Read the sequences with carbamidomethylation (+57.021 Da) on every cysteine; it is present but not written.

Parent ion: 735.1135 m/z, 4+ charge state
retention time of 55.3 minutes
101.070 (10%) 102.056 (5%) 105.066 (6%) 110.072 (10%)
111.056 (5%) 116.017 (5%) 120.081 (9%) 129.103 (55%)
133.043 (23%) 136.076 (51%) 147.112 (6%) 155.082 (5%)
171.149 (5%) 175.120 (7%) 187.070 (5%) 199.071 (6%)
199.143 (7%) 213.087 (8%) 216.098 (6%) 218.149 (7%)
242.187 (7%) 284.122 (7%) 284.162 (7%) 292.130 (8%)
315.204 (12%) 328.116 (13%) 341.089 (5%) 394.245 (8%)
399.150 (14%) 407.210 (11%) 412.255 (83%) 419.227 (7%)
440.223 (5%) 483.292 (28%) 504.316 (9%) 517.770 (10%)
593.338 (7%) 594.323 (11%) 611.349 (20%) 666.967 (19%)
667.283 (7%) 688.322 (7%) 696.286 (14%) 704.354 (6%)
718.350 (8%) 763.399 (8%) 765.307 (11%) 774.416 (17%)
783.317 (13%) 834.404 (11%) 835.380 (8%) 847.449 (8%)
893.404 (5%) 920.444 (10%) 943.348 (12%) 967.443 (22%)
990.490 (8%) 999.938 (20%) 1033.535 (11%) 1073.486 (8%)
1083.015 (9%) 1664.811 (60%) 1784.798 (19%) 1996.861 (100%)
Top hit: LKEPHGEELPSKGFDPGEDTYQAPPAK - 99%
Mods: none | Precursor error: +1.9 ppm | Backbone bonds with an ion: 13 of 26 | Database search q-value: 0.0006 | Source protein: Aconitate hydratase, mitochondrial (mAcon2, Q8T4D6) | Species: Drosophila melanogaster | Residues whose order the peaks leave open: L1-K2, E3-E8, P10-D15, P16-E18
Peak identities: 101.070: imm(Q), 102.056: imm(E), 110.072: imm(H), 120.081: imm(F), 129.103: y1-H2O, 136.076: imm(Y), 147.112: y1, 218.149: y2, 242.187: b2, 284.122: int PGE, 315.204: y3, 394.245: y4-H2O, 399.150: int DPGE, 412.255: y4, 483.292: y5, 594.323: y6-NH3, 611.349: y6, 688.322: b19 3+, 774.416: y7, 920.444: b8, 990.490: y9, 1033.535: b9, 1664.811: b15
Another precursor seems to contribute: KFMCESCPDDAQYDVM[Oxidation]KNDLEEAK (4+), giving 407.210: b3, 696.286: b5, 783.317: b6, 943.348: b7, 1784.798: y15

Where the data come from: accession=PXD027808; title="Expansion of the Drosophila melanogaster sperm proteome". Source species: Drosophila melanogaster. The sample: strain: w1118; material: sperm from seminal vesicles; time: 7 days old; medium: cornmeal medium. Proteins were proteolysed with trypsin. Spectrometer: Q Exactive.